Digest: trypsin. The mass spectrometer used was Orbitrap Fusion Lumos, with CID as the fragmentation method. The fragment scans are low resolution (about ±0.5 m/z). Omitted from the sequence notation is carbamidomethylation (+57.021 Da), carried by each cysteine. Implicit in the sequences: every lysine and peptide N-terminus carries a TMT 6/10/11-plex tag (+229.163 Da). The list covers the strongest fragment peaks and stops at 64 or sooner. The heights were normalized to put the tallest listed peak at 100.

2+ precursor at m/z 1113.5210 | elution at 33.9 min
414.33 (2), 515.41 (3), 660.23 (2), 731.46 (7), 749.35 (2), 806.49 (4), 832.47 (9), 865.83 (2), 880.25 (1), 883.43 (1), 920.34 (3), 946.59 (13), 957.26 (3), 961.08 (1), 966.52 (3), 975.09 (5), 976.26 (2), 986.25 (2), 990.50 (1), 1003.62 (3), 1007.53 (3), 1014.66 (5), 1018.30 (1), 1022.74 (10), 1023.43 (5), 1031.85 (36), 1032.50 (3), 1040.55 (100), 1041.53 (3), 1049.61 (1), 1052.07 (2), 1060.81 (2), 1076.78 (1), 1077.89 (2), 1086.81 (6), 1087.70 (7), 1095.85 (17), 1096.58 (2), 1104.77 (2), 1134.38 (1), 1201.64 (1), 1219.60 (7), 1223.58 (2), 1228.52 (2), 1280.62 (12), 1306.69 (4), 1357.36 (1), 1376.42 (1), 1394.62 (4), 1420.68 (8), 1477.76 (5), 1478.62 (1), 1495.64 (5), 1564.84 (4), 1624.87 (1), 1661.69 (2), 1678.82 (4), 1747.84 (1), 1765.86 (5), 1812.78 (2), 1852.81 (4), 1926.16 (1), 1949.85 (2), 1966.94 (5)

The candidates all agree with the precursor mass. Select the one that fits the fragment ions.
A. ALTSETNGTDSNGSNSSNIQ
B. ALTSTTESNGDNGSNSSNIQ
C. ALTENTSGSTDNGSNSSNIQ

The answer is A, ALTSETNGTDSNGSNSSNIQ. Totals of matched b and y ions: 27 for A, 17 for B and 19 for C.

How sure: 99%
Assigned peaks: y7 at 749.35, y8 at 806.49, y9 at 920.34, y10 at 1007.53, y12 at 1223.58, y13 at 1280.62, y14 at 1394.62, y15 at 1495.64, b2 at 414.33, b3 at 515.41, b5 at 731.46, b6 at 832.47, b7 at 946.59, b8 at 1003.62, b10 at 1219.60, b11 at 1306.69, b12 at 1420.68, b13 at 1477.76, b14 at 1564.84, b15 at 1678.82, b16 at 1765.86, b17 at 1852.81, b18 at 1966.94, b9-17 at 1087.70, b10-18 at 1201.64, b15-17 at 1661.69, b16-18 at 1747.84, b18-17 at 1949.85